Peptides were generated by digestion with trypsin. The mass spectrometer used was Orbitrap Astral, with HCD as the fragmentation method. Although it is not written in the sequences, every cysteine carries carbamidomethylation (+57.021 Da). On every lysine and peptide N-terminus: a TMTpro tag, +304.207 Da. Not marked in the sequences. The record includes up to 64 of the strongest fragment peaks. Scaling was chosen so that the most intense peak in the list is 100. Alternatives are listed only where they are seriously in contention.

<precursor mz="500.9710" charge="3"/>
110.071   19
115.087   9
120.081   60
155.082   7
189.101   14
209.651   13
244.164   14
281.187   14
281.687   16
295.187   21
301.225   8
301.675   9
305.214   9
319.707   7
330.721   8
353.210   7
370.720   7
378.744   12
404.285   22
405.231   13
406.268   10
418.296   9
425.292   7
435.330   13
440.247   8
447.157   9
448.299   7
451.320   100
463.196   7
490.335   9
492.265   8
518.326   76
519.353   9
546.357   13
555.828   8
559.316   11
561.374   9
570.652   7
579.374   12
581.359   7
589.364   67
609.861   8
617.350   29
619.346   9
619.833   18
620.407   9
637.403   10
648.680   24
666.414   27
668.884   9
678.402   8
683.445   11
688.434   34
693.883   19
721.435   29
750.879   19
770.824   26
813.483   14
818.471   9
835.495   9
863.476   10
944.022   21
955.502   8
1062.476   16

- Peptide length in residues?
  It contains 8 residues.

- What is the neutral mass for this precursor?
  That works out to 1499.891 Da: (m/z − 1.00728) × 3.

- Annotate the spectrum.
  Imm-F = 120.08 | whole tag = 305.21 | b1 = 404.29 | y1 = 451.32 | a2 = 490.34 | b2 = 518.33 | a3 = 561.37 | y2 = 579.37 | b3 = 589.36 | y3 = 666.41 | b4 = 688.43 | y4 = 813.48 | b5-17 = 818.47 | b5 = 835.50

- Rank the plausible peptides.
  VNAVFSQK (confidence 0.99)

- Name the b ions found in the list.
  b1, b2, b3, b4 and b5.

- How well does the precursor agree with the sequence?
  Theoretical m/z 500.9725; mass error -3.0 ppm.

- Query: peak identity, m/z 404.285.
  The identity of the m/z 404.285 peak is b1: the first residue (V), charge 1+.